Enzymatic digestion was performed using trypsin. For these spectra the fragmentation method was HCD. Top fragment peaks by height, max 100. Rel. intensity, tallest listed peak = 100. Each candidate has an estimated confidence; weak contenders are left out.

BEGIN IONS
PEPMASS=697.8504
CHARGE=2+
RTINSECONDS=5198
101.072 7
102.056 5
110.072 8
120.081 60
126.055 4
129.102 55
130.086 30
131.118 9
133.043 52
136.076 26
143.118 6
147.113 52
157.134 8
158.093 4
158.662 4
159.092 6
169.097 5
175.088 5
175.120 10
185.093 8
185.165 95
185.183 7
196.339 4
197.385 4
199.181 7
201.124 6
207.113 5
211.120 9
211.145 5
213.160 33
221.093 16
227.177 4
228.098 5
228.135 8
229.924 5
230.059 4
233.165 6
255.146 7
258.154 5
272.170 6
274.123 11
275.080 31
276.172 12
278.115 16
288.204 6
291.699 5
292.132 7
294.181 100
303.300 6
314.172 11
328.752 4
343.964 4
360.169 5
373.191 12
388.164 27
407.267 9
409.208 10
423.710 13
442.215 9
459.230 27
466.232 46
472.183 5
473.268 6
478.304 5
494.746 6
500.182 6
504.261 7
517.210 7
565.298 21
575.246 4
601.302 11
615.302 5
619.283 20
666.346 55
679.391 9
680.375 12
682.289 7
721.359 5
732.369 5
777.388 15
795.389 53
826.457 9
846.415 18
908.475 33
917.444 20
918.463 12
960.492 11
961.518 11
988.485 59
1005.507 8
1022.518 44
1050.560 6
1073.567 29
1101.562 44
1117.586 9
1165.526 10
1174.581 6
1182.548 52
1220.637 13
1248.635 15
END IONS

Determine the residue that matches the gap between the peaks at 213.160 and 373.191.
The gap is 160.031, which matches cysteine (C) with carbamidomethylation, residue mass 160.031.

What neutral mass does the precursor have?
1393.686 Da [(m/z − 1.00728) × 2].

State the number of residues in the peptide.
Residues: 12.

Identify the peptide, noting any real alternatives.
VLC(cam)NLETVGDFK (99%)

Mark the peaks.
- 102.056: immonium E
- 120.081: immonium F
- 129.102: y_1-H2O+
- 130.086: y_1-NH3+
- 133.043: immonium C(cam)
- 147.113: y_1+
- 185.165: a_2+
- 201.124: internal TV
- 213.160: b_2+
- 228.135: internal NL
- 274.123: internal LC(cam)
- 275.080: internal C(cam)N
- 276.172: y_2-H2O+
- 294.181: y_2+
- 373.191: b_3+
- 388.164: internal LC(cam)N
- 409.208: y_3+
- 466.232: y_4+
- 517.210: internal C(cam)NLE
- 565.298: y_5+
- 666.346: y_6+
- 795.389: y_7+
- 908.475: y_8+
- 1022.518: y_9+
- 1165.526: y_10-NH3+
- 1182.548: y_10+

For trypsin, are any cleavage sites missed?
Missed cleavages: none.